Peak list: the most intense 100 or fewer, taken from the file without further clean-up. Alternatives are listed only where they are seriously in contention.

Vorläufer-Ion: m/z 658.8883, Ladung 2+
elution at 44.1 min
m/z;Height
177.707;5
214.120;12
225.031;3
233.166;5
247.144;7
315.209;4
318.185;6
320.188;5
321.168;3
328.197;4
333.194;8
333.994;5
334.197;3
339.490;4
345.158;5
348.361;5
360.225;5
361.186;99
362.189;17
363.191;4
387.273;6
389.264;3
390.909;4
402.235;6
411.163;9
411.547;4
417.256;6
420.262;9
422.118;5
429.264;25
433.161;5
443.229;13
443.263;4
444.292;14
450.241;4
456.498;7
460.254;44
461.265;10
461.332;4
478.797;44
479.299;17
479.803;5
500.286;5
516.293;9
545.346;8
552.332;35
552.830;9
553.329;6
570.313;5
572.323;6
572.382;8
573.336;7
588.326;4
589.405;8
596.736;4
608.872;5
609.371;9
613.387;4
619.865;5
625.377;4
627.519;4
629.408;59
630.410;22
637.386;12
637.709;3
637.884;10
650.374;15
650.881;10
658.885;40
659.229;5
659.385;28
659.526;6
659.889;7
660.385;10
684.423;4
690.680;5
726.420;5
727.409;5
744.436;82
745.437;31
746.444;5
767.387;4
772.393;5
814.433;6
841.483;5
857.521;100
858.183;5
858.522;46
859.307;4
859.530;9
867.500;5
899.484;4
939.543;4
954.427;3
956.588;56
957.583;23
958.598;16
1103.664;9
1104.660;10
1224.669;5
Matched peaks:
387.273 → y3 +VLR
444.292 → y4 +G
572.382 → y5 +K
629.408 → y6 +G
315.209 → y6^2
744.436 → y7 +D
857.521 → y8 +I
429.264 → y8^2
956.588 → y9 +V
478.797 → y9^2
1103.664 → y10 +F
552.332 → y10^2
608.872 → y11^2 +L
214.120 → b2 +[+43.0058]-GL
361.186 → b3 +F
460.254 → b4 +V
573.336 → b5 +I
726.420 → y7-18
727.409 → y7-17
420.262 → y8-18^2
333.194 → a3
545.346 → a5
650.374 → precursor-17^2
658.885 → precursor^2
247.144 → int(FV)
360.225 → int(LFV)
334.197 → a3 M+1
362.189 → b3 M+1
363.191 → b3 M+2
479.299 → y9^2 M+1
479.803 → y9^2 M+2
552.830 → y10^2 M+1
553.329 → y10^2 M+2
630.410 → y6 M+1
650.881 → precursor-17^2 M+1
659.385 → precursor^2 M+1
659.889 → precursor^2 M+2
660.385 → precursor^2 M+3
745.437 → y7 M+1
746.444 → y7 M+2
858.522 → y8 M+1
859.530 → y8 M+2
957.583 → y9 M+1
1104.660 → y10 M+1
Best match: [+43.0058]-GLFVIDGKGVLR
Certainty: probable, 90%
Theoretical neutral mass: 1315.7612 Da | Matched intensity: 76% | Order taken from the database: V10-R12

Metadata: Sample organism: Ovis aries. The peptides come from proteins digested with trypsin. Note that the instrument was timsTOF Pro.